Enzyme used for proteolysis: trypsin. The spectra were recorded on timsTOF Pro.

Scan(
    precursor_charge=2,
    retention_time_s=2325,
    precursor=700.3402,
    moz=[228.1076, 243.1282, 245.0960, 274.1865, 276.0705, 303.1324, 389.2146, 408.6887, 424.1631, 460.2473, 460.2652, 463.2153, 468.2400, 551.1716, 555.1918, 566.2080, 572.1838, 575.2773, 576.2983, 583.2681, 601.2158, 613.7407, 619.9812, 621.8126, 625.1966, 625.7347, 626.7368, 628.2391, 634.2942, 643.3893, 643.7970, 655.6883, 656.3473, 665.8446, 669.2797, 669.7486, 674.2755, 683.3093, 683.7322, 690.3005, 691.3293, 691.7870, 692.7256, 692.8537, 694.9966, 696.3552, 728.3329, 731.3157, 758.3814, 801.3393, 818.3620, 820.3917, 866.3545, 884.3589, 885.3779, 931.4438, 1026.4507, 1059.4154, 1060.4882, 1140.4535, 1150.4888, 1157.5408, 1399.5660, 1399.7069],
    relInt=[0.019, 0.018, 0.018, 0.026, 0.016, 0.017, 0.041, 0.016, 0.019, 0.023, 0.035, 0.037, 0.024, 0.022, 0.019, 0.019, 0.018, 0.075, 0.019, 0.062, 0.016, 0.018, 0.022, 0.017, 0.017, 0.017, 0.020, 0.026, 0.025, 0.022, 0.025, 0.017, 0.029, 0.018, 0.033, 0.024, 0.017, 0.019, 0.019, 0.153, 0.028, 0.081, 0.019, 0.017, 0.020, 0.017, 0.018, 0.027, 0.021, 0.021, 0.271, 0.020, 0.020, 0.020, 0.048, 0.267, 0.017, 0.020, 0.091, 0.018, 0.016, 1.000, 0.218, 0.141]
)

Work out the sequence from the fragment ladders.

Converting the precursor at m/z 700.3402 (2+) to neutral mass gives 1398.666 Da.

Here is the y series, read from the C-terminus and starting from water plus a proton (19.018):
y2 274.1865: +255.1687 = a gap, perhaps R + V
y3 389.2146: +115.0281 = D
y4 460.2473: +71.0327 = A
y5 575.2773: +115.0300 = D
y6 690.3005: +115.0232 = D
y7 818.3620: +128.0615 = Q
y8 931.4438: +113.0818 = L/I
y9 1060.4882: +129.0444 = E
y10 1157.5408: +97.0526 = P
Step from the final y ion to the whole peptide (MH+): 242.13 = a gap, perhaps E + L/I, or K + N

These singly charged ions give only part of the sequence: [242.13]PELQDDAD[255.1687]. I and L are not distinguished.

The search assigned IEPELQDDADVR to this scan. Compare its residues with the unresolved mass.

242.13 Da is IE, whose residues add up to 242.127.
255.1687 Da is VR, whose residues add up to 255.170.
The peptide's calculated mass is 1398.663 Da.

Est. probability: 99%
Peaks accounted for:
m/z 274.1865: y2
m/z 389.2146: y3
m/z 460.2473: y4
m/z 575.2773: y5
m/z 690.3005: y6
m/z 818.3620: y7
m/z 931.4438: y8
m/z 1060.4882: y9
m/z 1157.5408: y10
m/z 643.7970: y11++
m/z 801.3393: y7-NH3
m/z 691.3293: p-H2O++
m/z 583.2681: internal PELQD